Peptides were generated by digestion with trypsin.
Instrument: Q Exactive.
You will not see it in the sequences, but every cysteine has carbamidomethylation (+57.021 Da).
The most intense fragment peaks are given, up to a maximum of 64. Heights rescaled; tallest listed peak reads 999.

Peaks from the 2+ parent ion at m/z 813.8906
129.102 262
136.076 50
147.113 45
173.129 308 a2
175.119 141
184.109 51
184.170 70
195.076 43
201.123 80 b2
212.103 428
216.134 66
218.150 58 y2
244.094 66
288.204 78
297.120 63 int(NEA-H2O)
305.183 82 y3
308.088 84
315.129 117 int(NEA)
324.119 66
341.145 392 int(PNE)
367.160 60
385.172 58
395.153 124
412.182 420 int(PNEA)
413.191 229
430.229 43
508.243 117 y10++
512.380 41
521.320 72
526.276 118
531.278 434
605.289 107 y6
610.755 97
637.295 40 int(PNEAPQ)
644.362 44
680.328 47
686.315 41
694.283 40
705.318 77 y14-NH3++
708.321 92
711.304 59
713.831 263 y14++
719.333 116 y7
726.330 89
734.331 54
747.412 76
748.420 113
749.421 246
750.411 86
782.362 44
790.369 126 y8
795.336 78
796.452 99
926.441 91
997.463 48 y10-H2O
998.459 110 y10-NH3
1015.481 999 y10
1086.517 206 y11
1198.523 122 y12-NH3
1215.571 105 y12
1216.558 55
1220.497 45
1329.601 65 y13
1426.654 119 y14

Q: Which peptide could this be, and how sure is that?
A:
- TVPNEAPQANGNESKA (0.99)

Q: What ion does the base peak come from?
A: For m/z 1015.481, the assignment is y10: the last 10 residues (PQANGNESKA), charge 1+.

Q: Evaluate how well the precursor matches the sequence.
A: m/z (calc) = 813.8895; error = +1.3 ppm.

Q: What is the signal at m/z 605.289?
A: m/z 605.289 represents y6, namely the last 6 residues (GNESKA), charge 1+.

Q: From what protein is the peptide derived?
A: Neural cell adhesion molecule 1a isoform X1 (ncam1a, A0AB32TEP5), residues 978 to 993.